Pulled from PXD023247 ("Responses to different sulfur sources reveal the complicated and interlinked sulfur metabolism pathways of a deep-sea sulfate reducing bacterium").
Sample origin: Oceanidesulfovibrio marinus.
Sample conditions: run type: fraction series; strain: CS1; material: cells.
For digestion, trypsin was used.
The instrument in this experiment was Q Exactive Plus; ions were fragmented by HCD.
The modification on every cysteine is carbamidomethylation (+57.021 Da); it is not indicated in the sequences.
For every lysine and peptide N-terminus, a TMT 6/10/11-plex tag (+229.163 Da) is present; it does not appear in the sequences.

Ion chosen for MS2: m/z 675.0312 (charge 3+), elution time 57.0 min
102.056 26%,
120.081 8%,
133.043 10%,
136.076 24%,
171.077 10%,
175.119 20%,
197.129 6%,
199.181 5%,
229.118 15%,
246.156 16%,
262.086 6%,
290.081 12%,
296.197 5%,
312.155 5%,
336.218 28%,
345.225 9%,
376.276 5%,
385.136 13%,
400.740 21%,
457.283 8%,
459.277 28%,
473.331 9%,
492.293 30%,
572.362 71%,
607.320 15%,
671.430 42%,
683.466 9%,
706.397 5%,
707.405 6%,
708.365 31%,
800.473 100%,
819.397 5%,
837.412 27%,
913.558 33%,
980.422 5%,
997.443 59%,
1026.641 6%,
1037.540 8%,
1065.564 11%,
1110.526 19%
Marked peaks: 175.119: y1; 246.156: y2; 345.225: y3; 492.293: y4; 607.320: y5; 708.365: y6; 837.412: y7; 997.443: y8; 1110.526: y9; 459.277: b3; 572.362: b4; 671.430: b5; 800.473: b6; 913.558: b7; 1026.641: b8; 819.397: y7-H2O; 980.422: y8-NH3; 229.118: internal VE; 262.086: internal CE-CO; 290.081: internal CE; 102.056: imm. E; 120.081: imm. F; 133.043: imm. C(cam)
Leading candidate: SAAIVELLCETDFVAR
Match confidence: very high
PTMs: only the fixed ones | Molecular formula: C86[13C]4H148N21[15N]O28S | Matched intensity: 77% | Backbone bonds with an ion: 13 of 15 | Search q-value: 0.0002 | Protein: Elongation factor Ts (tsf, A0A6P1ZKE4) | Position in protein: 70-85 | Observed mass: 2022.072 Da | Residues whose order the peaks leave open: S1-A3